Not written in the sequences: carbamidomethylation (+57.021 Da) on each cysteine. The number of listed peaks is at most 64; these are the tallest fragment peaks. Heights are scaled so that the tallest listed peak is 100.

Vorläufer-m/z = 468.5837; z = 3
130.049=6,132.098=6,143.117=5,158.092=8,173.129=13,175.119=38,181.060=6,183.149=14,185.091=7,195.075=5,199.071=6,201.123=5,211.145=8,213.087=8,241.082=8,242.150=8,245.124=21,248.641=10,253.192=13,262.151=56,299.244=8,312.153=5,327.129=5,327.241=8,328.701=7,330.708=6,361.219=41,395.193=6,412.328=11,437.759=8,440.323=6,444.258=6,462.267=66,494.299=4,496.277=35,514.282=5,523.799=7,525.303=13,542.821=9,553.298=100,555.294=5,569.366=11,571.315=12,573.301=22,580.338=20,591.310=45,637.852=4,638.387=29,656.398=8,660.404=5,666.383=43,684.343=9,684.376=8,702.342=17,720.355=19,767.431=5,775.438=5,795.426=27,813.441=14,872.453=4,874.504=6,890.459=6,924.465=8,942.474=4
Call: EDLK[+28.0313]GLEETVSR
Probability: 90%
Theoretical neutral mass: 1402.7304 Da
Share of listed intensity explained: 71%
Order not fixed by the main ion series: none
Labelled peaks:
130.049=6 = ?,132.098=6 = ?,143.117=5 = ?,158.092=8 = y1-NH3,173.129=13 = internal-TV-CO,175.119=38 = y1,181.060=6 = ?,183.149=14 = ?,185.091=7 = ?,195.075=5 = ?,199.071=6 = ?,201.123=5 = internal-TV,211.145=8 = ?,213.087=8 = ?,241.082=8 = ?,242.150=8 = ?,245.124=21 = y2-NH3,248.641=10 = b4-H2O++,253.192=13 = ?,262.151=56 = y2,299.244=8 = ?,312.153=5 = ?,327.129=5 = ?,327.241=8 = internal-LK[+28.0313]G,328.701=7 = ?,330.708=6 = ?,361.219=41 = y3,395.193=6 = ?,412.328=11 = ?,437.759=8 = ?,440.323=6 = internal-LK[+28.0313]GL,444.258=6 = y4-H2O,462.267=66 = y4,494.299=4 = ?,496.277=35 = b4-H2O,514.282=5 = b4,523.799=7 = y9++,525.303=13 = ?,542.821=9 = ?,553.298=100 = b5-H2O,555.294=5 = ?,569.366=11 = ?,571.315=12 = b5,573.301=22 = y5-H2O,580.338=20 = y10++,591.310=45 = y5,637.852=4 = y11++,638.387=29 = ?,656.398=8 = ?,660.404=5 = ?,666.383=43 = b6-H2O,684.343=9 = ?,684.376=8 = ?,702.342=17 = y6-H2O,720.355=19 = y6,767.431=5 = ?,775.438=5 = ?,795.426=27 = b7-H2O,813.441=14 = b7,872.453=4 = y8-H2O,874.504=6 = ?,890.459=6 = y8,924.465=8 = b8-H2O,942.474=4 = b8

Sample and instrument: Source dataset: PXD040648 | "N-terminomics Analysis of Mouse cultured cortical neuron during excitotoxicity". The sample was obtained from Mus musculus. Enzyme: trypsin. Data were collected with HCD fragmentation on LTQ Orbitrap.